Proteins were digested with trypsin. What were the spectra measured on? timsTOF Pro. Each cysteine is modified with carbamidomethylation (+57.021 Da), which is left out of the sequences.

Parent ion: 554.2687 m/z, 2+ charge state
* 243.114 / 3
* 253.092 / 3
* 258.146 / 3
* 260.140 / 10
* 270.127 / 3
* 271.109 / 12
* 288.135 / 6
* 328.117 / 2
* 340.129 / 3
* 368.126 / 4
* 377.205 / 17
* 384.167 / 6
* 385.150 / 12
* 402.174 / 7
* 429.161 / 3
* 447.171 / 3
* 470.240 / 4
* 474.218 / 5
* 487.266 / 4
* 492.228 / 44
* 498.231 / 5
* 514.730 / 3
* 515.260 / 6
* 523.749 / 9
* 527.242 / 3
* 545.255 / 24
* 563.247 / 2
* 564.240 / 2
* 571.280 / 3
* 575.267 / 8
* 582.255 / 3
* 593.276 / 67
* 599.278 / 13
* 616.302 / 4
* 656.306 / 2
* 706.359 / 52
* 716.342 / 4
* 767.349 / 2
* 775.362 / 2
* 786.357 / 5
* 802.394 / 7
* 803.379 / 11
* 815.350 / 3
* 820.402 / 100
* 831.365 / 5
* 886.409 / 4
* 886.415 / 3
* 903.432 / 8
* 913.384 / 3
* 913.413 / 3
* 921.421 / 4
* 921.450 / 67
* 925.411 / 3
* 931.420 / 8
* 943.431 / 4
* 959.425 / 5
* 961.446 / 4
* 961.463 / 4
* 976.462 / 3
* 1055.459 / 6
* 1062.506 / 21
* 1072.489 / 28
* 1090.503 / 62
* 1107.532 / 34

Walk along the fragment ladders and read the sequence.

The neutral mass is 1106.523 Da for the 2+ precursor at m/z 554.2687.

y series from the C-terminal end, starting value H2O + H+ (19.018):
y? 377.205: +358.187 = residues not identified by this step
y? 492.228: +115.023 = a mass that would fit D
y? 593.276: +101.048 = T
y? 706.359: +113.083 = L/I
y? 820.402: +114.043 = N
y? 921.450: +101.048 = T
Whole peptide (MH+) minus the last y ion: 186.08 = W

b series (read from the N-terminus; start 1.007, a proton):
b2 288.135: +287.128 = maybe M + R, or T + W; order not shown
b3 402.174: +114.039 = N
b4 515.260: +113.086 = L/I
b5 616.302: +101.042 = T

Combined: WTNLT{115.023}{358.187}. These steps give only the mass of each gap. L stands for leucine or isoleucine, which have the same mass.

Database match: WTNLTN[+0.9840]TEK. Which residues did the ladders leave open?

115.023 = N[+0.9840] (calculated 115.027)
358.187 = TEK (calculated 358.185)
Whole peptide: calculated 1106.524 Da, measured 1106.523.

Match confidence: almost certain, 99%
Fragment assignments:
820.402,y7
593.276,y5
921.450,y8
706.359,y6
492.228,y4
1107.532,prec
377.205,y3
599.278,b5-NH3
385.150,b3-NH3
803.379,y7-NH3
260.140,a2
575.267,y5-H2O
903.432,y8-H2O
402.174,b3
802.394,y7-H2O
288.135,b2
384.167,b3-H2O
515.260,b4
474.218,y4-H2O
498.231,b4-NH3
487.266,a4
616.302,b5
258.146,y2-H2O
815.350,b7-NH3
447.171,int. TN[+0.9840]TE